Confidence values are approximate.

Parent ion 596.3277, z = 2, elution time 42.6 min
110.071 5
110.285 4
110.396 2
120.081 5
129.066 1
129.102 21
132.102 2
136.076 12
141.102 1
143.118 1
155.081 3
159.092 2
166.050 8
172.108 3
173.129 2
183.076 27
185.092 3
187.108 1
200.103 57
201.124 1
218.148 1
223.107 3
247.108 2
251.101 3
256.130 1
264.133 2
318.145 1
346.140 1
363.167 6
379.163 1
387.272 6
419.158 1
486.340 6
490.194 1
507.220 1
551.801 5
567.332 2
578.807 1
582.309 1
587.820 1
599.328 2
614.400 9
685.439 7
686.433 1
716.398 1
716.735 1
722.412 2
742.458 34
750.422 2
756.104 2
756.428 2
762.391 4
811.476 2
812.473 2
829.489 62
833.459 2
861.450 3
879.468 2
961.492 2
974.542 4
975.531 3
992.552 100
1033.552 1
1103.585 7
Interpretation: AQYSGAQVRVL, secure, 99%
Calculated mass: 1190.6408 Da
Bond coverage: 9 of 10
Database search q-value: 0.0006
Protein: Elongation factor 1-gamma (EEF1G, P26641)
Precursor neutral mass: 1190.641 Da
What each peak is: internal-GA at 129.07 | y1+ at 132.10 | imm. Y at 136.08 | a2+ at 172.11 | b2-NH3+ at 183.08 | b2+ at 200.10 | internal-YS-CO at 223.11 | internal-YS at 251.10 | b3-NH3+ at 346.14 | b3+ at 363.17 | internal-QYS at 379.16 | y3+ at 387.27 | y4+ at 486.34 | b5-NH3+ at 490.19 | b5+ at 507.22 | y10-H2O++ at 551.80 | precursor-NH3++ at 587.82 | y5+ at 614.40 | y6+ at 685.44 | y7+ at 742.46 | y8-H2O+ at 811.48 | y8+ at 829.49 | b9+ at 961.49 | y9-H2O+ at 974.54 | y9-NH3+ at 975.53 | y9+ at 992.55 | y10-NH3+ at 1103.59

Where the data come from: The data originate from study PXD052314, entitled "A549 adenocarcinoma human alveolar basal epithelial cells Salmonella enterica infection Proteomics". Organisms in this study: Escherichia coli and Homo sapiens. The peptides were not produced by a protease digestion step. Tandem mass spectra were obtained on Orbitrap Exploris 480 by means of HCD fragmentation.